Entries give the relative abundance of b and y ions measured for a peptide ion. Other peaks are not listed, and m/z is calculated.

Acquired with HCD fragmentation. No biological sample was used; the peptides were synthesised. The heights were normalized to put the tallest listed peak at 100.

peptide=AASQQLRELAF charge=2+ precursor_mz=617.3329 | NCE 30
143.081 | 39 [b(2)]
166.086 | 100 [y(1)]
230.114 | 14 [b(3)]
237.123 | 74 [y(2)]
358.172 | 9 [b(4)]
378.212 | 11 [b(7)²⁺]
442.733 | 60 [b(8)²⁺]
486.231 | 9 [b(5)]
499.275 | 19 [b(9)²⁺]
502.780 | 3 [y(8)²⁺]
534.793 | 6 [b(10)²⁺]
546.296 | 2 [y(9)²⁺]
599.315 | 6 [b(6)]
635.351 | 43 [y(5)]
748.435 | 46 [y(6)]
755.416 | 16 [b(7)]
876.494 | 63 [y(7)]
884.458 | 75 [b(8)]
997.543 | 62 [b(9)]
1004.552 | 16 [y(8)]
1068.580 | 43 [b(10)]
1091.584 | 36 [y(9)]
1162.621 | 3 [y(10)]

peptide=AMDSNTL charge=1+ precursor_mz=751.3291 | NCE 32
132.102 | 8 [y(1)]
203.085 | 68 [b(2)]
233.150 | 39 [y(2)]
318.112 | 100 [b(3)]
347.193 | 11 [y(3)]
405.144 | 31 [b(4)]
519.187 | 18 [b(5)]
620.234 | 47 [b(6)]

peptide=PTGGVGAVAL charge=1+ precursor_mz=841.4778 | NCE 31
199.108 | 14 [b(2)]
203.139 | 3 [y(2)]
256.129 | 11 [b(3)]
302.207 | 2 [y(3)]
313.151 | 47 [b(4)]
412.219 | 66 [b(5)]
430.266 | 2 [y(5)]
469.241 | 17 [b(6)]
529.334 | 1 [y(6)]
540.278 | 100 [b(7)]
586.356 | 2 [y(7)]
639.346 | 60 [b(8)]
643.377 | 2 [y(8)]
710.383 | 27 [b(9)]

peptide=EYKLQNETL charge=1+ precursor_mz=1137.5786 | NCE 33
233.150 | 7 [y(2)]
293.113 | 8 [b(2)]
421.208 | 27 [b(3)]
476.235 | 6 [y(4)]
534.292 | 100 [b(4)]
604.294 | 18 [y(5)]
662.351 | 69 [b(5)]
717.378 | 12 [y(6)]
776.394 | 22 [b(6)]
845.473 | 36 [y(7)]
905.436 | 29 [b(7)]
1006.484 | 15 [b(8)]
1008.536 | 7 [y(8)]

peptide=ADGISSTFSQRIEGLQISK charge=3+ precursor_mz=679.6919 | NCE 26
187.071 | 5 [b(2)]
234.145 | 2 [y(2)]
244.093 | 9 [b(3)]
357.177 | 5 [b(4)]
444.209 | 1 [b(5)]
629.859 | 4 [y(11)²⁺]
645.393 | 2 [y(6)]
703.394 | 6 [y(12)²⁺]
753.917 | 8 [y(13)²⁺]
774.436 | 1 [y(7)]
797.433 | 18 [y(14)²⁺]
840.949 | 100 [y(15)²⁺]
897.491 | 4 [y(16)²⁺]
926.002 | 15 [y(17)²⁺]
983.516 | 3 [y(18)²⁺]

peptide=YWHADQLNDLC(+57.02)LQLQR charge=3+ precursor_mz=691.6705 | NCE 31
175.119 | 18 [y(1)]
303.178 | 17 [y(2)]
329.206 | 2 [y(5)²⁺]
350.150 | 2 [b(2)]
401.169 | 3 [b(6)²⁺]
409.221 | 8 [y(6)²⁺]
416.262 | 32 [y(3)]
457.711 | 3 [b(7)²⁺]
465.763 | 1 [y(7)²⁺]
487.209 | 11 [b(3)]
514.733 | 4 [b(8)²⁺]
544.320 | 53 [y(4)]
558.246 | 4 [b(4)]
572.246 | 30 [b(9)²⁺]
628.788 | 4 [b(10)²⁺]
657.404 | 61 [y(5)]
673.273 | 10 [b(5)]
708.804 | 1 [b(11)²⁺]
801.331 | 25 [b(6)]
817.435 | 100 [y(6)]
914.416 | 17 [b(7)]
930.519 | 17 [y(7)]
1028.458 | 6 [b(8)]
1045.546 | 14 [y(8)]
1143.485 | 33 [b(9)]
1159.589 | 9 [y(9)]
1256.569 | 10 [b(10)]
1416.600 | 3 [b(11)]

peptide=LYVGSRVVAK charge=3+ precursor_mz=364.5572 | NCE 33
147.113 | 31 [y(1)]
218.150 | 19 [y(2)]
277.155 | 7 [b(2)]
317.218 | 4 [y(3)]
330.214 | 1 [y(6)²⁺]
358.724 | 14 [y(7)²⁺]
408.259 | 29 [y(8)²⁺]
416.287 | 2 [y(4)]
489.790 | 5 [y(9)²⁺]
572.388 | 2 [y(5)]
659.420 | 7 [y(6)]
716.441 | 100 [y(7)]
815.510 | 19 [y(8)]

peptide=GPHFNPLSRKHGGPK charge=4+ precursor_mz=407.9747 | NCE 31
147.113 | 10 [y(1)]
155.081 | 5 [b(2)]
244.166 | 10 [y(2)]
248.137 | 4 [y(5)²⁺]
277.130 | 3 [b(5)²⁺]
292.140 | 10 [b(3)]
301.187 | 6 [y(3)]
325.656 | 13 [b(6)²⁺]
358.208 | 18 [y(4)]
359.549 | 27 [y(10)³⁺]
390.235 | 2 [y(7)²⁺]
433.751 | 100 [y(8)²⁺]
439.209 | 12 [b(4)]
443.571 | 2 [b(12)³⁺]
490.293 | 35 [y(9)²⁺]
492.272 | 18 [y(13)³⁺]
494.929 | 2 [b(14)³⁺]
495.267 | 8 [y(5)]
524.623 | 1 [y(14)³⁺]
538.820 | 43 [y(10)²⁺]
553.252 | 31 [b(5)]
595.841 | 4 [y(11)²⁺]
650.305 | 1 [b(6)]
669.375 | 4 [y(12)²⁺]

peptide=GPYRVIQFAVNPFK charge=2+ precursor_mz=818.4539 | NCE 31
147.113 | 13 [y(1)]
294.181 | 15 [y(2)]
391.234 | 83 [y(3)]
474.246 | 9 [b(4)]
481.266 | 6 [b(8)²⁺]
505.277 | 25 [y(4)]
516.785 | 18 [b(9)²⁺]
566.319 | 6 [b(10)²⁺]
604.345 | 9 [y(5)]
623.341 | 8 [b(11)²⁺]
671.867 | 11 [b(12)²⁺]
675.382 | 9 [y(6)]
686.398 | 6 [b(6)]
814.457 | 12 [b(7)]
822.451 | 6 [y(7)]
950.509 | 5 [y(8)]
961.525 | 5 [b(8)]
1032.562 | 25 [b(9)]
1063.594 | 5 [y(9)]
1131.631 | 39 [b(10)]
1162.662 | 4 [y(10)]
1245.674 | 100 [b(11)]
1489.795 | 7 [b(13)]

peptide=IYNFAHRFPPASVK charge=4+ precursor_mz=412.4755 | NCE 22
147.113 | 6 [y(1)]
277.155 | 2 [b(2)]
299.682 | 2 [y(6)²⁺]
333.213 | 3 [y(3)]
350.515 | 3 [b(8)³⁺]
382.866 | 2 [b(9)³⁺]
391.198 | 2 [b(3)]
419.568 | 2 [y(11)³⁺]
451.266 | 11 [y(8)²⁺]
451.735 | 2 [b(7)²⁺]
457.582 | 19 [y(12)³⁺]
501.303 | 5 [y(5)]
511.937 | 100 [y(13)³⁺]
519.796 | 10 [y(9)²⁺]
525.269 | 4 [b(8)²⁺]
555.314 | 14 [y(10)²⁺]
598.356 | 3 [y(6)]
628.849 | 20 [y(11)²⁺]
685.870 | 11 [y(12)²⁺]
701.357 | 2 [b(12)²⁺]

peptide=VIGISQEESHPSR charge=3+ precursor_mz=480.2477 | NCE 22
213.160 | 16 [b(2)]
270.181 | 3 [b(3)]
359.204 | 3 [y(3)]
485.223 | 1 [y(8)²⁺]
528.739 | 17 [y(9)²⁺]
585.281 | 3 [y(10)²⁺]
613.792 | 100 [y(11)²⁺]
670.334 | 6 [y(12)²⁺]

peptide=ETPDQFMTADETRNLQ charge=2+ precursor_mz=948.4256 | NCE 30
147.076 | 18 [y(1)]
231.098 | 6 [b(2)]
260.160 | 7 [y(2)]
530.305 | 9 [y(4)]
571.236 | 5 [b(5)]
631.352 | 26 [y(5)]
727.341 | 3 [y(12)²⁺]
760.395 | 32 [y(6)]
833.380 | 62 [y(14)²⁺]
849.345 | 3 [b(7)]
875.422 | 48 [y(7)]
946.459 | 61 [y(8)]
1047.506 | 100 [y(9)]
1178.547 | 86 [y(10)]
1325.615 | 54 [y(11)]
1453.674 | 10 [y(12)]
1568.701 | 8 [y(13)]
1665.754 | 8 [y(14)]